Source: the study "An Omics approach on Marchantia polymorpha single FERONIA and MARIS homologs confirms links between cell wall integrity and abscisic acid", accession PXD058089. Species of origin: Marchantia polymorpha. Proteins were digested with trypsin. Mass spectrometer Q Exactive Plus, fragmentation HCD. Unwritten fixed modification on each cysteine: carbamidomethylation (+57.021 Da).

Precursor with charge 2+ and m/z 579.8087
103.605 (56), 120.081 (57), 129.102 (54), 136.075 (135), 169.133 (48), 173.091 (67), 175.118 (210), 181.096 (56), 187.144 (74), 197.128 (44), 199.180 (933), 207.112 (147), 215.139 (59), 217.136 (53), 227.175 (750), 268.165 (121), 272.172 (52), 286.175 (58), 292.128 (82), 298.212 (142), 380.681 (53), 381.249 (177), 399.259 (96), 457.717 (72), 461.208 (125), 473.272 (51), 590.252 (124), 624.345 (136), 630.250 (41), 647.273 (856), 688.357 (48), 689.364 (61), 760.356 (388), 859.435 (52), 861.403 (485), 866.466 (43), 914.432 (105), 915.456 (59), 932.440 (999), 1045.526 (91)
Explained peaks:
175.118	y1
461.208	y4
590.252	y5
647.273	y6
760.356	y7
380.681	y7^2
861.403	y8
932.440	y9
1045.526	y10
227.175	b2
298.212	b3
399.259	b4
630.250	y6-NH3
914.432	y9-H2O
457.717	y9-H2O^2
381.249	b4-H2O
199.180	a2
173.091	int AT
187.144	int TI-CO
197.128	int TI-H2O
215.139	int TI
268.165	int LAT-H2O
286.175	int LAT
Top candidate: LLATIGENGDR
Assignment confidence: secure, 99%
Other contenders: none close
Molecular formula: C48H83N15O18
Matched intensity: 84%
Organism: Marchantia polymorpha